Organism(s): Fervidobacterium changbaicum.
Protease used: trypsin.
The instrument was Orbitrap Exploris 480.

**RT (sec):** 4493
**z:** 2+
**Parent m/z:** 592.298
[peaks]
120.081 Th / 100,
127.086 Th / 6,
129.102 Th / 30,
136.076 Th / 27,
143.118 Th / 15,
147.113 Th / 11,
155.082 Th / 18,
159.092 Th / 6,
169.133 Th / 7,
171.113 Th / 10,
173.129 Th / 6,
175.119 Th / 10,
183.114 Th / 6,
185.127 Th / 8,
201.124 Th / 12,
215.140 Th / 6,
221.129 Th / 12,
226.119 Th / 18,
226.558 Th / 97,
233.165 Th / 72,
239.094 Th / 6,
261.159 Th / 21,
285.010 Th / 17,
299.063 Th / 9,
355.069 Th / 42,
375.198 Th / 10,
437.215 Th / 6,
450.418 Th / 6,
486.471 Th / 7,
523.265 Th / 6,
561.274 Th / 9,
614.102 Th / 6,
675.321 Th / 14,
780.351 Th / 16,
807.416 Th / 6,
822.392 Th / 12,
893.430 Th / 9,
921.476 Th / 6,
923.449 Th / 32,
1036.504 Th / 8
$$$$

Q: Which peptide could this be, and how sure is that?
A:
* FITFNWNNK (confident, 99%)

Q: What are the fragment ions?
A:
120.081,immonium F
129.102,y1-H2O
147.113,y1
159.092,immonium W
215.140,int IT
233.165,a2
261.159,b2
375.198,y3
561.274,y4
675.321,y5
822.392,y6
923.449,b7
1036.504,y8

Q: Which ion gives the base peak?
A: The identity of the m/z 120.081 peak is immonium F: the immonium ion of phenylalanine.

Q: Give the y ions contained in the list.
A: y1, y3, y4, y5, y6 and y8.

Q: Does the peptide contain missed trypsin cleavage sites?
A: There are none.

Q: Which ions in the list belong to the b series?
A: b2 and b7.